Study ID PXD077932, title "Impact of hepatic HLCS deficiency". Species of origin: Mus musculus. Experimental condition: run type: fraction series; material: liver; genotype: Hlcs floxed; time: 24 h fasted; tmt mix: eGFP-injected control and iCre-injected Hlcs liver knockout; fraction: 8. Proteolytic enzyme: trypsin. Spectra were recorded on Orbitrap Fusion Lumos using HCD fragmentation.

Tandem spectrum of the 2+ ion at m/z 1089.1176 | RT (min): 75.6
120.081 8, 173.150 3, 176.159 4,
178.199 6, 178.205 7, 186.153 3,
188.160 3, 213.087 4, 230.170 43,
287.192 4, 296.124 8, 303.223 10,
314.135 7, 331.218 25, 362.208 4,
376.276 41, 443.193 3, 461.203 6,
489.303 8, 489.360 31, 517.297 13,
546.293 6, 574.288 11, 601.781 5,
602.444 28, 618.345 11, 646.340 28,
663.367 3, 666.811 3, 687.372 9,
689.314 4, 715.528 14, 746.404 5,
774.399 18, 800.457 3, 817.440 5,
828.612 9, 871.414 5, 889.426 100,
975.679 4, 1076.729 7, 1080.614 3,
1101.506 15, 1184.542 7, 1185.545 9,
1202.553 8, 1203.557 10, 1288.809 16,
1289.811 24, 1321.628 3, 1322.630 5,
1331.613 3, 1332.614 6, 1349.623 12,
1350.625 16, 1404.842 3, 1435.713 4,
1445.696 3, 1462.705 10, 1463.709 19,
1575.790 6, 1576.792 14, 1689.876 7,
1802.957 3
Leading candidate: (tmt)-TWEQDPDTFLIIIK(tmt) (0.99)
Modifications: a TMT 6/10/11-plex tag on the N-terminus and a TMT 6/10/11-plex tag on K14
Elemental formula: C97[13C]8H163N19[15N]2O28
Calculated monoisotopic mass: 2176.2186 Da
Precursor mass error: +1.0 ppm
Explained intensity: 82%
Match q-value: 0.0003
Assigned peaks: [(376.276, "y1"), (489.360, "y2"), (602.444, "y3"), (715.528, "y4"), (828.612, "y5"), (975.679, "y6"), (1076.729, "y7"), (1288.809, "y9"), (331.218, "b1"), (517.297, "b2"), (646.340, "b3"), (774.399, "b4"), (889.426, "b5"), (1101.506, "b7"), (1202.553, "b8"), (1349.623, "b9"), (1462.705, "b10"), (1575.790, "b11"), (871.414, "b5-H2O"), (1184.542, "b8-H2O"), (1331.613, "b9-H2O"), (303.223, "a1"), (489.303, "a2"), (618.345, "a3"), (746.404, "a4"), (1321.628, "a9"), (213.087, "internal DP"), (296.124, "internal PDT-H2O"), (314.135, "internal PDT"), (362.208, "internal TFL"), (461.203, "internal PDTF"), (574.288, "internal PDTFL"), (687.372, "internal PDTFLI"), (120.081, "F immonium"), (230.170, "tag ion"), (1185.545, "b8-H2O isotope"), (1203.557, "b8 isotope"), (1289.811, "y9 isotope"), (1350.625, "b9 isotope")]